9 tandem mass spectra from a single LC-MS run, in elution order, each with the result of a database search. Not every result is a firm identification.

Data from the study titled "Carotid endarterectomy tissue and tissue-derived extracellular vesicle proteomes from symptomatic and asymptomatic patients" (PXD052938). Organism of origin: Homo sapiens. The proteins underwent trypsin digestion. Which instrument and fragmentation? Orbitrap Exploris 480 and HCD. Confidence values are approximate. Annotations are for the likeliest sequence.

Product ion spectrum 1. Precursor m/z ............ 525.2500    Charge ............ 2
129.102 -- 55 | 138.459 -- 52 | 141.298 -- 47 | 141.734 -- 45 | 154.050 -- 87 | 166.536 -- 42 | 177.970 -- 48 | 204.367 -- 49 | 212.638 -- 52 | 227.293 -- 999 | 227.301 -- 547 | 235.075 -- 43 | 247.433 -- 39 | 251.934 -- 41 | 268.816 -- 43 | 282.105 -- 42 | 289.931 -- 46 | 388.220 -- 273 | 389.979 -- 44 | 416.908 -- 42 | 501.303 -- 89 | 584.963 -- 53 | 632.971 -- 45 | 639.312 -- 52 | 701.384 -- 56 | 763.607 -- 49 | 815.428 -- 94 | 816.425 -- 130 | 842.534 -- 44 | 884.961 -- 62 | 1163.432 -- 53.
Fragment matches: {"y4": 388.220, "y5 +I": 501.303, "y7 +EA": 701.384, "y8 +N": 815.428, "b2 +SM[Oxidation]": 235.075, "y1-18": 129.102}
Likeliest peptide: SM[Oxidation]NEAIPSGK
Conf.: probable
Not ruled out: n/a
Cleavages seen: 4 of 9
Protein match: Kin of IRRE-like protein 1 (KIRREL1, Q96J84)

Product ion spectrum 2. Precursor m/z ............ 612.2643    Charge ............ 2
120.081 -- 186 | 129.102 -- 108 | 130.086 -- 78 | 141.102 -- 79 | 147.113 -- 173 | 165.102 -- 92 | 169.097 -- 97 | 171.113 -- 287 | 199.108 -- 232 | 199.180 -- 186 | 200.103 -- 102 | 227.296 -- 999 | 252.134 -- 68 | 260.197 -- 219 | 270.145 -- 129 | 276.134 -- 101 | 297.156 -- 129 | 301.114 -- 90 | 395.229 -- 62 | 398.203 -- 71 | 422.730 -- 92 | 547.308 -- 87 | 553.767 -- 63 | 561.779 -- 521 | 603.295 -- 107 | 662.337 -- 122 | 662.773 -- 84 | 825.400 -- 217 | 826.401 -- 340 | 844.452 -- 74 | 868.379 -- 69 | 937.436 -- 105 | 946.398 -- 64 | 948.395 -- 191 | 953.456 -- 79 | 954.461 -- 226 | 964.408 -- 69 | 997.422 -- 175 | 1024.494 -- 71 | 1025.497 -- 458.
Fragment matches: {"y1 +K": 147.113, "y8": 948.395, "b2 +FQ": 276.134, "y1-18": 129.102, "y1-17": 130.086, "imm. F": 120.081}
Likeliest peptide: FQYYEDSSGK
Conf.: possible
Not ruled out: n/a
Further peaks fit a co-eluting peptide: TPAQYDASELK (2+), giving b2 199.108, y2 260.197, b3 270.145, b4 398.203, y5 547.308, y6 662.337, y7 825.400, y8 953.456, y9 1024.494

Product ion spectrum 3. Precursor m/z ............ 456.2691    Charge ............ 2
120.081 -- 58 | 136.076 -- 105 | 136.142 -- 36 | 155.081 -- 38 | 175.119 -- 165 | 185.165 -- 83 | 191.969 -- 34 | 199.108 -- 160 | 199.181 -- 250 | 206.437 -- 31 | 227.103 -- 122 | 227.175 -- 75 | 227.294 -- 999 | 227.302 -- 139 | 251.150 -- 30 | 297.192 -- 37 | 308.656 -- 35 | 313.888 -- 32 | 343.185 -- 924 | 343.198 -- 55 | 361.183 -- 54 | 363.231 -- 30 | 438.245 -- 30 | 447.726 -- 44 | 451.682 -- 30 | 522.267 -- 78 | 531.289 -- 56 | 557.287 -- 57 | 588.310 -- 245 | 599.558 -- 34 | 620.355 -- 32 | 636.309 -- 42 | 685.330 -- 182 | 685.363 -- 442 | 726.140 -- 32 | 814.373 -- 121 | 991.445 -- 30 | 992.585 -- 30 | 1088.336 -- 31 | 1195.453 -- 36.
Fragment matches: {"y1 +R": 175.119, "y3 +AD": 361.183, "y5 +GI": 531.289, "y6 +G": 588.310, "y7 +P": 685.363, "y7(2+)": 343.185, "b2 +II": 227.175, "a2": 199.181, "internal PG": 155.081}
Likeliest peptide: IIPGGIADR
Conf.: probable
Not ruled out: n/a
Cleavages seen: 5 of 8
Protein match: Protein lin-7 homolog C (LIN7C, Q9NUP9)

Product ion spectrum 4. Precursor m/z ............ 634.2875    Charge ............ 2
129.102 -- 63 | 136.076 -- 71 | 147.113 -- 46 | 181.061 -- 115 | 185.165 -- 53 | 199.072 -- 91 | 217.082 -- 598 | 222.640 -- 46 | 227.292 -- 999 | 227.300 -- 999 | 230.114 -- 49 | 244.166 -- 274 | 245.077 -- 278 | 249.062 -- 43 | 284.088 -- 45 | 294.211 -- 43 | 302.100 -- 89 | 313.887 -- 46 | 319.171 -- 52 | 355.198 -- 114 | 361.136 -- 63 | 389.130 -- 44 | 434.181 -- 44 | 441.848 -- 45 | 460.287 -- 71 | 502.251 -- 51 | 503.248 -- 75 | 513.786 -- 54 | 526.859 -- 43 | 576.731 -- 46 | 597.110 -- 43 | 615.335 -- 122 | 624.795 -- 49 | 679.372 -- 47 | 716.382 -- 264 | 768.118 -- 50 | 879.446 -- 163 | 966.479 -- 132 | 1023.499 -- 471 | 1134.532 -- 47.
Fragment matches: {"y1 +K": 147.113, "y2 +P": 244.166, "y4 +EE": 502.251, "y5 +L": 615.335, "y6 +T": 716.382, "y7 +Y": 879.446, "y8 +S": 966.479, "y9 +G": 1023.499, "b2 +DE": 245.077, "b3 +G": 302.100, "b4 +S": 389.130, "y1-18": 129.102, "y3-18": 355.198, "y9-18(2+)": 503.248, "y10-18": 1134.532, "b3-18": 284.088, "a2": 217.082, "a4": 361.136, "imm. Y": 136.076}
Likeliest peptide: DEGSYTLEEPK
Conf.: confident
Not ruled out: n/a
Cleavages seen: 8 of 10
Protein match: Syndecan-3 (SDC3, O75056)

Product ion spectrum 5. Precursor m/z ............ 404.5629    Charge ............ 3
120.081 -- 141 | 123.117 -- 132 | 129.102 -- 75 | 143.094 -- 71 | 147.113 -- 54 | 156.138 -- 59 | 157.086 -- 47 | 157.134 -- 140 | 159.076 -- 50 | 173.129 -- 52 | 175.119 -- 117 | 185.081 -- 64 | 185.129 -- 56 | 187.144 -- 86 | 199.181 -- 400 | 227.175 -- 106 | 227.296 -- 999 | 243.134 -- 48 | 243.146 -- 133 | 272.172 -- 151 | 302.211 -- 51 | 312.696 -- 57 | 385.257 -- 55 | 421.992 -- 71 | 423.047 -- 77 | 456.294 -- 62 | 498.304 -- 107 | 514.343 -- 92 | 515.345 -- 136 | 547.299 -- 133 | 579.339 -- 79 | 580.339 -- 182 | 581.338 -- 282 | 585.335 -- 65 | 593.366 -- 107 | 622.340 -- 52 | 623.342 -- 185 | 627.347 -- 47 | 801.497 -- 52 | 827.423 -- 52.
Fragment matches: {"y1 +R": 175.119, "y2 +P": 272.172, "y3 +I": 385.257, "y4 +A": 456.294, "y5 +E": 585.335, "b4": 498.304, "b5 +E": 627.347, "b7 +EA": 827.423}
Likeliest peptide: IRDIEEAIPR
Conf.: probable
Not ruled out: n/a
Cleavages seen: 6 of 9
Protein match: Protein wntless homolog (WLS, Q5T9L3)

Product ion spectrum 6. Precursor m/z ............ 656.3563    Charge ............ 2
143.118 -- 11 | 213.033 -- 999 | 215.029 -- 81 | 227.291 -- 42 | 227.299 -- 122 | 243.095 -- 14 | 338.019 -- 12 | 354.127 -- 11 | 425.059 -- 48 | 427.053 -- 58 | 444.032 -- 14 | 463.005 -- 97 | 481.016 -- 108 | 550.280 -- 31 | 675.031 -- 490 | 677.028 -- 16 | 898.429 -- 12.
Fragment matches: {"y9(2+)": 550.280}
Likeliest peptide: LVPFATELHER
Conf.: possible
Not ruled out: n/a

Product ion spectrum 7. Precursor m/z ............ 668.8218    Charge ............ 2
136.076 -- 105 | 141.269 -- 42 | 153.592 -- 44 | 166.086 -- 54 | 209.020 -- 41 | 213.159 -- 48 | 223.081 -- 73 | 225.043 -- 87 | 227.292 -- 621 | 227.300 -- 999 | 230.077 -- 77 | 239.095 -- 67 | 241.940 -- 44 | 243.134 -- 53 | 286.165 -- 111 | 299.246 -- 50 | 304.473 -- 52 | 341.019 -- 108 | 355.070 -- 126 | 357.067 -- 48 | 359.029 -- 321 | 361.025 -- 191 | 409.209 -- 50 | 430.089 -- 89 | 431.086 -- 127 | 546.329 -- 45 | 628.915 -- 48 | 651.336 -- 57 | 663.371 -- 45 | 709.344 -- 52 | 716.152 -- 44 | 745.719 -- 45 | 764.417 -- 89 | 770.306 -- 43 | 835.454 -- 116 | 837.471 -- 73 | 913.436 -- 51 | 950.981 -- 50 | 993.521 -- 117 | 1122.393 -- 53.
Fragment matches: {"y3 +FDK": 409.209, "y5 +LE": 651.336, "y6 +L": 764.417, "y7 +A": 835.454, "y9 +GT": 993.521, "b2 +DN": 230.077}
Likeliest peptide: DNNGTALLEFDK
Conf.: probable
Not ruled out: n/a
Cleavages seen: 6 of 11
Protein match: Inositol polyphosphate-5-phosphatase A (INPP5A, Q14642)

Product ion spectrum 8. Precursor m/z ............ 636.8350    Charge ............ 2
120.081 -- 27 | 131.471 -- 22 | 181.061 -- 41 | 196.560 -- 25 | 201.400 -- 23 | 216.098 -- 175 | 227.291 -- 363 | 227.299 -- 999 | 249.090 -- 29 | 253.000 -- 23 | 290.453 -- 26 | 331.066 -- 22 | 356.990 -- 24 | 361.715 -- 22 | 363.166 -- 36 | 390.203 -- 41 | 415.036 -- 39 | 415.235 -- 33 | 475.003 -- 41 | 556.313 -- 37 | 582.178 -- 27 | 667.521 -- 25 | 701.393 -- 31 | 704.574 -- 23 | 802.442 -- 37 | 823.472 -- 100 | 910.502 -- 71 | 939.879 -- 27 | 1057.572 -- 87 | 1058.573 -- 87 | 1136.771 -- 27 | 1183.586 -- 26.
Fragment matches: {"y4": 556.313, "y7 +PAV": 823.472, "y8 +S": 910.502, "y9 +F": 1057.572, "b2 +SQ": 216.098, "b3 +F": 363.166, "internal PAVF": 415.235, "imm. F": 120.081, "y9 M+1": 1058.573}
Likeliest peptide: SQFSPAVFVYK
Conf.: probable
Not ruled out: n/a
Cleavages seen: 4 of 10

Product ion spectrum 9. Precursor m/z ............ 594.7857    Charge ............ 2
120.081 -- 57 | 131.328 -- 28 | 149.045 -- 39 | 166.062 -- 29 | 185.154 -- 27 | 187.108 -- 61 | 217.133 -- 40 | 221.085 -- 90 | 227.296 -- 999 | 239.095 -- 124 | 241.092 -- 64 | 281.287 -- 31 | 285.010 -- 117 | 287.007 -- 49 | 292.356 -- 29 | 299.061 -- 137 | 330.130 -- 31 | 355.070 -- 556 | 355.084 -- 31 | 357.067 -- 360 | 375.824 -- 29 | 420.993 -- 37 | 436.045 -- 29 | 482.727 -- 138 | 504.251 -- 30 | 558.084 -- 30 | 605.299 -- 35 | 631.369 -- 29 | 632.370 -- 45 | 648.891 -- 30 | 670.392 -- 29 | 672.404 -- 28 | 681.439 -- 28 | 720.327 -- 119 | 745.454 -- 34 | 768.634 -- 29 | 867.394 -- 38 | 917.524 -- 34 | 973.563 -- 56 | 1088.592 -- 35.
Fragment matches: {"y4": 504.251, "y5 +T": 605.299, "y6 +D": 720.327, "y7 +F": 867.394, "y8(2+) +P": 482.727, "imm. F": 120.081}
Likeliest peptide: [Gln->pyro-Glu]-QIPFDTTNNR
Conf.: probable
Not ruled out: n/a
Cleavages seen: 5 of 9
Protein match: Integrin alpha-8 (ITGA8, P53708)